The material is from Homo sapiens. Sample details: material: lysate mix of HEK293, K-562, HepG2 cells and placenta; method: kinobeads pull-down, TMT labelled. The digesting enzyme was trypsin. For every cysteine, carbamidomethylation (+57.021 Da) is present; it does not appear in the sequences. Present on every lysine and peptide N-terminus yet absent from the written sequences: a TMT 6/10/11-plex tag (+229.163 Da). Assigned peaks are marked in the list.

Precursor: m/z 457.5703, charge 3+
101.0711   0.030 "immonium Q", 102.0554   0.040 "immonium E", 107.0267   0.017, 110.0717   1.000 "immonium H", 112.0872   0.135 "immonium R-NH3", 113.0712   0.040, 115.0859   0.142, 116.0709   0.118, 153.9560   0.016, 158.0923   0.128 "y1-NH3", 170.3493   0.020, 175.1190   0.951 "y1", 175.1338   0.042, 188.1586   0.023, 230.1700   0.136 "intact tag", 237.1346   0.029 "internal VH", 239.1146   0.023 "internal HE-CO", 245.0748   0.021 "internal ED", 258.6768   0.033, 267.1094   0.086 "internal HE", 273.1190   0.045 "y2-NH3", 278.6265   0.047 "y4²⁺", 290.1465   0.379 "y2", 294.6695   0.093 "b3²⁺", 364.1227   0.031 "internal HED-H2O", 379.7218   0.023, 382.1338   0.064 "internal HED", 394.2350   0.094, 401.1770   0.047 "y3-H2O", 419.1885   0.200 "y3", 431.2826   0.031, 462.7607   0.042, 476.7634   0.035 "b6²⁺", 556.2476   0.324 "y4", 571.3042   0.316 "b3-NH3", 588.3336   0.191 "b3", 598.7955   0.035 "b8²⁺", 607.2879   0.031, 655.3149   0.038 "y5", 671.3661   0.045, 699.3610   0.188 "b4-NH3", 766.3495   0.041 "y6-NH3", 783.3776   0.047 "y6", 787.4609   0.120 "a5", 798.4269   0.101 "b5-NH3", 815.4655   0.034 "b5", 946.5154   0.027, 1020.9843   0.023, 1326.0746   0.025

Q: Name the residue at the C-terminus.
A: Arginine [R].

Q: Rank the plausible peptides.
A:
* SRDQVHEDR (99%)